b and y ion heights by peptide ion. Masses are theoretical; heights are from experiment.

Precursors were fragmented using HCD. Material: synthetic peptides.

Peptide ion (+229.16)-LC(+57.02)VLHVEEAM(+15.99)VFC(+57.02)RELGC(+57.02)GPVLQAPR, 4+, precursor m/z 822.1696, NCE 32
```text
> 175.119|40 <y1>
> 272.172|50 <y2>
> 390.740|50 <y7^2+>
> 426.752|999 <b5^2+>
> 471.267|50 <y4>
> 476.286|370 <b6^2+>
> 503.285|70 <b2>
> 540.807|350 <b7^2+>
> 584.352|70 <y5>
> 602.353|160 <b3>
> 605.329|240 <b8^2+>
> 640.847|220 <b9^2+>
> 707.016|60 <b15^3+>
> 714.365|120 <b10^2+>
> 715.437|420 <b4>
> 744.711|80 <b16^3+>
> 763.899|80 <b11^2+>
> 780.473|90 <y7>
> 806.906|789 <y14^2+>
> 837.494|90 <y8>
> 852.496|70 <b5>
> 857.747|70 <y22^3+>
> 880.440|160 <y15^2+>
> 929.974|170 <y16^2+>
> 1039.011|100 <y18^2+>
> 1103.532|130 <y19^2+>
> 1168.053|320 <y20^2+>
> 1217.587|140 <y21^2+>
```

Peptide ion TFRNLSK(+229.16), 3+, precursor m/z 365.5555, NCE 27
```text
> 232.158|70 <y2^2+>
> 249.123|20 <b2>
> 260.137|30 <b4^2+>
> 316.679|50 <b5^2+>
> 376.276|859 <y1>
> 405.224|80 <b3>
> 423.772|699 <y5^2+>
> 463.308|849 <y2>
> 497.306|999 <y6^2+>
> 519.267|310 <b4>
> 576.392|30 <y3>
> 632.352|80 <b5>
> 690.435|20 <y4>
```

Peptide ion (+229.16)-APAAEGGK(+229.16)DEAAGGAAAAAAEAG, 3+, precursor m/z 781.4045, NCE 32
```text
> 147.076|82 <y2>
> 276.119|61 <y3>
> 301.207|184 <b1>
> 347.156|41 <y4>
> 469.297|41 <b3>
> 540.334|102 <b4>
> 570.843|163 <b8^2+>
> 628.356|184 <b9^2+>
> 669.377|122 <b5>
> 692.877|306 <b10^2+>
> 726.398|41 <b6>
> 728.396|469 <b11^2+>
> 763.914|653 <b12^2+>
> 783.420|61 <b7>
> 792.425|245 <b13^2+>
> 820.936|673 <b14^2+>
> 856.454|999 <b15^2+>
> 891.973|897 <b16^2+>
> 927.492|755 <b17^2+>
> 963.010|612 <b18^2+>
> 998.529|408 <b19^2+>
> 1034.047|143 <b20^2+>
> 1098.568|20 <b21^2+>
```

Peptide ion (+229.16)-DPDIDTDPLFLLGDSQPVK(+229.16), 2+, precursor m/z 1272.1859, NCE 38
```text
> 345.197|929 <b1>
> 376.276|569 <y1>
> 475.344|40 <y2>
> 557.277|639 <b3>
> 572.397|999 <y3>
> 670.361|100 <b4>
> 700.456|50 <y4>
> 785.388|340 <b5>
> 787.488|290 <y5>
> 886.436|50 <b6>
> 902.514|50 <y6>
> 959.536|170 <y7>
> 1001.462|629 <b7>
> 1072.620|90 <y8>
> 1098.515|20 <b8>
> 1185.704|60 <y9>
> 1211.599|60 <b9>
> 1332.772|40 <y10>
> 1358.668|50 <b10>
> 1471.752|30 <b11>
> 1542.909|80 <y12>
> 1584.836|10 <b12>
```

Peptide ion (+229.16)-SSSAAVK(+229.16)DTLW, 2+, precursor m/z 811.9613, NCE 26
```text
> 317.202|60 <b1>
> 404.234|40 <b2>
> 491.266|40 <b3>
> 545.337|110 <b7^2+>
> 562.303|50 <b4>
> 602.851|749 <b8^2+>
> 633.341|70 <b5>
> 653.374|330 <b9^2+>
> 709.916|999 <b10^2+>
> 732.409|90 <b6>
> 891.514|100 <y5>
> 990.582|50 <y6>
> 1061.619|60 <y7>
> 1132.656|50 <y8>
> 1219.688|40 <y9>
> 1306.720|60 <y10>
```

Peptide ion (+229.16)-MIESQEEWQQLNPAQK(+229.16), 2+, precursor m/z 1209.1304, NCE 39
```text
> 361.211|420 <b1>
> 376.276|350 <y1>
> 474.295|230 <b2>
> 504.334|290 <y2>
> 603.337|340 <b3>
> 672.424|999 <y4>
> 690.369|200 <b4>
> 786.467|290 <y5>
> 800.420|50 <y11^2+>
> 818.428|200 <b5>
> 899.551|120 <y6>
> 947.471|280 <b6>
> 1027.610|60 <y7>
> 1076.513|410 <b7>
> 1155.668|40 <y8>
> 1262.592|110 <b8>
> 1390.651|100 <b9>
> 1518.710|40 <b10>
```

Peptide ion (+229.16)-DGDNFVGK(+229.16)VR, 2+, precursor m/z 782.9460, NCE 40
```text
> 175.119|699 <y1>
> 274.187|120 <y2>
> 345.197|629 <b1>
> 394.271|20 <y5^2+>
> 402.219|100 <b2>
> 467.805|60 <y6^2+>
> 517.246|999 <b3>
> 524.827|390 <y7^2+>
> 610.851|400 <y9^2+>
> 631.289|380 <b4>
> 631.445|70 <y3>
> 646.356|230 <b8^2+>
> 688.467|290 <y4>
> 695.890|180 <b9^2+>
> 778.357|410 <b5>
> 787.535|200 <y5>
> 877.425|240 <b6>
> 1048.646|979 <y7>
> 1163.673|70 <y8>
> 1220.695|809 <y9>
> 1291.705|70 <b8>
```

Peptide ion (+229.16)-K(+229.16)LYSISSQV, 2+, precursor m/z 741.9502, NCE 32
```text
> 246.145|160 <y2>
> 333.177|80 <y3>
> 420.209|50 <y4>
> 475.807|509 <b4^2+>
> 532.349|599 <b5^2+>
> 533.293|10 <y5>
> 575.865|769 <b6^2+>
> 587.428|130 <b1>
> 619.381|569 <b7^2+>
> 683.411|999 <b8^2+>
> 700.512|80 <b2>
> 863.576|90 <b3>
> 950.608|110 <b4>
> 1063.692|120 <b5>
> 1150.724|110 <b6>
> 1237.756|80 <b7>
```

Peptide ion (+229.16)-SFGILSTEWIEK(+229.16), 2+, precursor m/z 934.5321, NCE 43
```text
> 317.202|529 <b1>
> 376.276|500 <y1>
> 464.271|310 <b2>
> 505.318|370 <y2>
> 521.292|999 <b3>
> 618.402|200 <y3>
> 634.376|629 <b4>
> 747.460|330 <b5>
> 804.482|160 <y4>
> 834.492|160 <b6>
> 933.524|60 <y5>
> 935.540|60 <b7>
> 1034.572|40 <y6>
> 1064.583|220 <b8>
> 1121.604|80 <y7>
> 1234.688|30 <y8>
> 1250.662|60 <b9>
> 1363.746|20 <b10>
> 1404.794|20 <y10>
```